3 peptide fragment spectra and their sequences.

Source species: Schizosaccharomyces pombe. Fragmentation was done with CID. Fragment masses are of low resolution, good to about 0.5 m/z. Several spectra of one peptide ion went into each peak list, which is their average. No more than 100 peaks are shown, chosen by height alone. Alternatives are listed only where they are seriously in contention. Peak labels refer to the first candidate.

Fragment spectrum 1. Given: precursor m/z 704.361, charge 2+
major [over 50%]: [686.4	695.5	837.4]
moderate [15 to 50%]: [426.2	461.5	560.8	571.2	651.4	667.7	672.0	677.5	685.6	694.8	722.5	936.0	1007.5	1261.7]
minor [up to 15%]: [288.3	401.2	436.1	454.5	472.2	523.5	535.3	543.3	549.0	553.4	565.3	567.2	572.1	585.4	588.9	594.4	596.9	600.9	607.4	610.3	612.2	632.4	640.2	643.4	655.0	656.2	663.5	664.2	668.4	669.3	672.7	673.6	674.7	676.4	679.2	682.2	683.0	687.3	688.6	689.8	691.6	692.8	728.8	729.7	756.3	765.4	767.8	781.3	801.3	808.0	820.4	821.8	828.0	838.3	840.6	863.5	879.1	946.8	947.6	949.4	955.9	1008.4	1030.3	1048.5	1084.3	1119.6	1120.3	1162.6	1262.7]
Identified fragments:
461.5 → y4
722.5 → y6 +NM[Oxidation]
837.4 → y7 +D
1007.5 → y9 +AV
560.8 → y10++ +L
610.3 → y11++ +V
288.3 → b3 +STV
401.2 → b4 +L
472.2 → b5 +A
571.2 → b6 +V
686.4 → b7 +D
947.6 → b9 +NM[Oxidation]
1048.5 → b10 +T
1162.6 → b11 +N
1261.7 → b12 +V
820.4 → y7-NH3
553.4 → b6-H2O
668.4 → b7-H2O
695.5 → p-H2O++
572.1 → b6 iso1
687.3 → b7 iso1
838.3 → y7 iso1
1008.4 → y9 iso1
1262.7 → b12 iso1
Candidate: STVLAVDNM[Oxidation]TNVK (secure, 99%)
Calculated monoisotopic mass: 1406.7075 Da

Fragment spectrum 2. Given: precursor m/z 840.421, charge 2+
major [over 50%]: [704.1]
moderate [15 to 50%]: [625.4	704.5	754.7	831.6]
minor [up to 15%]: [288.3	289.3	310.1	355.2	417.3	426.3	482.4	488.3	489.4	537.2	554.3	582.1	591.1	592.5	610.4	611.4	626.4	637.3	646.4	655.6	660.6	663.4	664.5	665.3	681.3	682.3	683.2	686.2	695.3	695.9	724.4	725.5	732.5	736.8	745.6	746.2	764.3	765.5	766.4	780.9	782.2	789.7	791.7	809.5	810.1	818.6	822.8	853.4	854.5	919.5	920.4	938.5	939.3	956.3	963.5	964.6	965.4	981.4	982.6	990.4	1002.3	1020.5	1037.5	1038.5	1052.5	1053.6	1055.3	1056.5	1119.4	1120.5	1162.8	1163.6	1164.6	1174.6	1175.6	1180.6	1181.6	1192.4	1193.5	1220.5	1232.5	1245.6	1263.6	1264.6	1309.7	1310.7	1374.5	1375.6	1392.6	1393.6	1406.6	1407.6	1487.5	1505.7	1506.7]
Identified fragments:
288.3 → y2 +IR
417.3 → y3 +E
488.3 → y4 +A
625.4 → y5 +H
724.4 → y6 +V
853.4 → y7 +E
981.4 → y8 +Q
1052.5 → y9 +A
1180.6 → y10 +Q
1406.6 → y12 +PE
704.1 → y12++
754.7 → y13++ +T
1263.6 → b12
1392.6 → b13 +E
1505.7 → b14 +I
1163.6 → y10-NH3
745.6 → y13-H2O++
610.4 → b6-H2O
681.3 → b7-H2O
809.5 → b8-H2O
938.5 → b9-H2O
1037.5 → b10-H2O
831.6 → p-H2O++
489.4 → y4 iso1
626.4 → y5 iso1
725.5 → y6 iso1
854.5 → y7 iso1
982.6 → y8 iso1
1053.6 → y9 iso1
1164.6 → y10-NH3 iso1
1181.6 → y10 iso1
1264.6 → b12 iso1
1393.6 → b13 iso1
1407.6 → y12 iso1
1506.7 → b14 iso1
Candidate: TATPEQAQEVHAEIR (secure, 99%)
Calculated monoisotopic mass: 1678.8275 Da

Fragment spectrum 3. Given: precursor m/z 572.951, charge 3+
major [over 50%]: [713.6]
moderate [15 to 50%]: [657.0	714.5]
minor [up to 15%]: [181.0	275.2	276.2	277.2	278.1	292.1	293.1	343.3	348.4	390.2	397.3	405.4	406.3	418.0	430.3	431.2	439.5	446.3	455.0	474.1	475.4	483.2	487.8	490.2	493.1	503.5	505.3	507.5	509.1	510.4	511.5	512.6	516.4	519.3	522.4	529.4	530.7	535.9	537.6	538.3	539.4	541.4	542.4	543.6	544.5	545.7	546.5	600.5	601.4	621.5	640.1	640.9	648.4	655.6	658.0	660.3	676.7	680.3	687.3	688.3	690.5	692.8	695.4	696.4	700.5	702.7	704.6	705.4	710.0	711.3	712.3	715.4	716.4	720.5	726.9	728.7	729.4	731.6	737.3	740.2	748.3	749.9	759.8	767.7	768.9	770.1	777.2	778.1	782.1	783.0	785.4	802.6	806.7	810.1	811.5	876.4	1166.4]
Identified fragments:
430.3 → y4
543.6 → y9++
600.5 → y10++ +N
657.0 → y11++ +L
713.6 → y12++ +L
292.1 → b2 +YQ
405.4 → b3 +L
704.6 → y12-H2O++
275.2 → b2-NH3
406.3 → b3 iso1
431.2 → y4 iso1
Candidate: YQLLNC[Carbamidomethyl]DDHQGILK (secure, 99%)
Calculated monoisotopic mass: 1715.8301 Da